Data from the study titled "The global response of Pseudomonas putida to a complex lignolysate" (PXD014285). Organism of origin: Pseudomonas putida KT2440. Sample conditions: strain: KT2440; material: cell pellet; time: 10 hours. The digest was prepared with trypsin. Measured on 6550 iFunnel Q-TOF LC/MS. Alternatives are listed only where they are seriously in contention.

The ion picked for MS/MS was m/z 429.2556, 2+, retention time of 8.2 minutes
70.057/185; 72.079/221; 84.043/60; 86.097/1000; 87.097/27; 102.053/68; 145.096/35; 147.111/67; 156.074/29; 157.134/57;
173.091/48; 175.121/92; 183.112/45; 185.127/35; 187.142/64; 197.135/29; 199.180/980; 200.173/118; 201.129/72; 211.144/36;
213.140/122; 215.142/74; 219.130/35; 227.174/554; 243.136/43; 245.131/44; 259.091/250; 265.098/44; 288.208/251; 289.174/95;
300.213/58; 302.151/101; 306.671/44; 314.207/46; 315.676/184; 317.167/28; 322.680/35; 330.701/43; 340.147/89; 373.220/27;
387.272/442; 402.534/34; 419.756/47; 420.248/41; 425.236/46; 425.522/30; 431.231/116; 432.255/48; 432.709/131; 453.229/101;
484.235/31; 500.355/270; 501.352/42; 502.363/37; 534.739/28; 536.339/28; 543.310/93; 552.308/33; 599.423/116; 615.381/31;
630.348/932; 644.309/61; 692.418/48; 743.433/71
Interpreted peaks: 175.121 y1 +R, 288.208 y2 +I, 387.272 y3 +V, 500.355 y4 +I, 599.423 y5 +V, 300.213 y5++, 259.091 b2 +EE, 340.147 b3-H2O, 453.229 b4-H2O, 552.308 b5-H2O, 102.053 a1, 420.248 precursor-H2O++, 72.079 immonium V, 84.043 immonium E-H2O, 86.097 immonium L/I
Ranked matches:
1. EEVIVIR (95%)
Chemical formula: C38H68N10O12; Precursor error: -6.0 ppm; Intensity explained: 37%; Bond coverage: 5 of 6; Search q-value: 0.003; Protein: OmpA family protein (PP_1121, Q88NT3); Residues: 116-122; Organism: Pseudomonas putida; Observed mass: 856.497 Da